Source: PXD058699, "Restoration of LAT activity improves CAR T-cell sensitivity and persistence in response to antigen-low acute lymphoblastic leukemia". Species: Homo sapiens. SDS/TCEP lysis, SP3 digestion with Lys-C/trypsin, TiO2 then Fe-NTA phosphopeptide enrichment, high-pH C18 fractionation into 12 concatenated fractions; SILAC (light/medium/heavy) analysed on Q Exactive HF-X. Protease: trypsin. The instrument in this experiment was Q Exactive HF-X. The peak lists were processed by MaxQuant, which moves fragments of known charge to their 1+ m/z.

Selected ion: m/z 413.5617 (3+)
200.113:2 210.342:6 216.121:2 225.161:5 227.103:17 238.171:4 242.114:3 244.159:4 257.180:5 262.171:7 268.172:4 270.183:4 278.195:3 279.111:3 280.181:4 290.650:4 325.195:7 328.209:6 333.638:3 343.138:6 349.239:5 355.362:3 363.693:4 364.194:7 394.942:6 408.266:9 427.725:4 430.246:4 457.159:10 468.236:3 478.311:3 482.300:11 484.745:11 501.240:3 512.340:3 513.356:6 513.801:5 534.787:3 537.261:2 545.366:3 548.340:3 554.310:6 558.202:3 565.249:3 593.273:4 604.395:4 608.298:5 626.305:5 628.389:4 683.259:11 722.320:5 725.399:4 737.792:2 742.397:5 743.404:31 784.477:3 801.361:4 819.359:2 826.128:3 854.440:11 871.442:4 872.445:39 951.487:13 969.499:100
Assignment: GLVPEDDTK(+4.03)EK(+4.03) [0.99]
Chemical formula: C52H79[2H]8N13O21 | Calculated mass: 1237.6642 Da | Mass error: -0.7 ppm | Share of listed intensity explained: 55% | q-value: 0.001 | Source protein: Splicing factor 3A subunit 1 (SF3A1, Q15459) | Observed mass: 1237.663 Da | Order not fixed by the main ion series: G1-L2, T8-K9, E10-K11
What each peak is:
ion	m/z
y8	969.499
y7	872.445
y6	743.404
int(PE)	227.103
y8-H2O	951.487
y7-H2O	854.440
int(PEDD)	457.159
y2-H2O	262.171
y4	513.356
y4^2	257.180
y6-NH3^2	363.693
y2	280.181
y6-H2O	725.399
b3	270.183
y7-H2O^2	427.725
int(PEDDT)	558.202
y9^2	534.787